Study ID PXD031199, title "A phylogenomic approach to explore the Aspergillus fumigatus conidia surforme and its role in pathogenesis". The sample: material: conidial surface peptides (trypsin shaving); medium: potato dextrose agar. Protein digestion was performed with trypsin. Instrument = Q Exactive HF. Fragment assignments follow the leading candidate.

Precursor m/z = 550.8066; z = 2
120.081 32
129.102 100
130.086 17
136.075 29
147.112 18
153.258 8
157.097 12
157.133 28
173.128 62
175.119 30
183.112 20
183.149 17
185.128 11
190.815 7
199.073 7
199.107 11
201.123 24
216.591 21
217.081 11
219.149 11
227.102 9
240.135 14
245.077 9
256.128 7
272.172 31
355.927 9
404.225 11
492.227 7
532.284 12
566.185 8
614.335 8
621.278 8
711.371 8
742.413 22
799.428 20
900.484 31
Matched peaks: 173.128 [a2], 175.119 [y1], 183.112 [b2-18], 201.123 [b2], 256.128 [internal-TGP], 404.225 [y4], 532.284 [y5], 742.413 [y7], 799.428 [y8], 900.484 [y9]
Candidate: TVTGPLQGTAR
Estimated probability: 99%
Mass error: +0.1 ppm; Share of listed intensity explained: 35%; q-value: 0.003; Measured neutral mass: 1099.599 Da; Order not shown by the fragments: T1-V2, P5-L6, G8-A10